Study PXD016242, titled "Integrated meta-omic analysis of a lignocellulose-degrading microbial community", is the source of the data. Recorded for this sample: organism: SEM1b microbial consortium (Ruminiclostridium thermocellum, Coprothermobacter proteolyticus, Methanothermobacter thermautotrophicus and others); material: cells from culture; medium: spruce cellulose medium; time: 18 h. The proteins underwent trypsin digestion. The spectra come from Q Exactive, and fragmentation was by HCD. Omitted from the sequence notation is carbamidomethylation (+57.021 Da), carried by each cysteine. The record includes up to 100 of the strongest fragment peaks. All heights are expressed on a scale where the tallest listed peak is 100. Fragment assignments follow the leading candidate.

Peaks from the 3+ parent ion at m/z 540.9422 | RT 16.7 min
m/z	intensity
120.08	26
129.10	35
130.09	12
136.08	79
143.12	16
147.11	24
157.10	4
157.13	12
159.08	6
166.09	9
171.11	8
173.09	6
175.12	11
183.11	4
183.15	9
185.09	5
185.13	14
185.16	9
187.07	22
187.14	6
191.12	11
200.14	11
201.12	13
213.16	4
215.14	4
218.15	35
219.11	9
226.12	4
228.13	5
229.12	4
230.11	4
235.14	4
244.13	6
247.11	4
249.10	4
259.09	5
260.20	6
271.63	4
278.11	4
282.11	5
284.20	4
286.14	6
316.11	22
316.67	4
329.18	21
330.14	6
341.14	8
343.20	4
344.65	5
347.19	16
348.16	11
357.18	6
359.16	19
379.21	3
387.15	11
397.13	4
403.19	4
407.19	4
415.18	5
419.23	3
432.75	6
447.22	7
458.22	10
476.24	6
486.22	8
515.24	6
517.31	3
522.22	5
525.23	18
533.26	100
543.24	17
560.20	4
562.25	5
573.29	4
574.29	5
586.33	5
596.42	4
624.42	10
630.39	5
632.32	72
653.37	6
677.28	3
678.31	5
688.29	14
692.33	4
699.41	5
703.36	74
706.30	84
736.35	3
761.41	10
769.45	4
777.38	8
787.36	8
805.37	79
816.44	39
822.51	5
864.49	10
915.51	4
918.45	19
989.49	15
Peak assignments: 147.11 -> y1 +K | 218.15 -> y2 +A | 347.19 -> y3 +E | 476.24 -> y4 +E | 533.26 -> y5 +G | 632.32 -> y6 +V | 316.67 -> y6 2+ | 703.36 -> y7 +A | 816.44 -> y8 +L | 915.51 -> y9 +V | 244.13 -> b2 +KD | 359.16 -> b3 +D | 543.24 -> b5 +PS | 706.30 -> b6 +Y | 805.37 -> b7 +V | 403.19 -> b7 2+ | 918.45 -> b8 +L | 989.49 -> b9 +A | 129.10 -> y1-H2O | 130.09 -> y1-NH3 | 200.14 -> y2-H2O | 201.12 -> y2-NH3 | 329.18 -> y3-H2O | 458.22 -> y4-H2O | 515.24 -> y5-H2O | 226.12 -> b2-H2O | 341.14 -> b3-H2O | 525.23 -> b5-H2O | 688.29 -> b6-H2O | 344.65 -> b6-H2O 2+ | 787.36 -> b7-H2O | 678.31 -> a6 | 777.38 -> a7 | 143.12 -> internal AV-CO | 157.10 -> internal VG | 157.13 -> internal LA-CO | 159.08 -> internal GE-CO | 171.11 -> internal AV | 185.09 -> internal PS | 185.13 -> internal LA | 185.16 -> internal VL-CO | 187.07 -> internal GE | 213.16 -> internal VL | 228.13 -> internal AVG | 259.09 -> internal EE | 284.20 -> internal VLA | 286.14 -> internal VGE | 316.11 -> internal GEE | 330.14 -> internal PSY-H2O | 348.16 -> internal PSY | 357.18 -> internal AVGE | 387.15 -> internal GEEA | 415.18 -> internal VGEE | 447.22 -> internal PSYV | 136.08 -> Y immonium
Suggested sequence: KDDPSYVLAVGEEAK
Reliability: firm, 99%
Could also be: -
Elemental formula: C71H113N17O26 | Error: +0.3 ppm | Matched intensity: 80% | Protein: Cell shape-determining protein MreB (mreB, A0A842YPQ8) | Protein positions: 54-68 | Order not shown by the fragments: K1-D2, P4-S5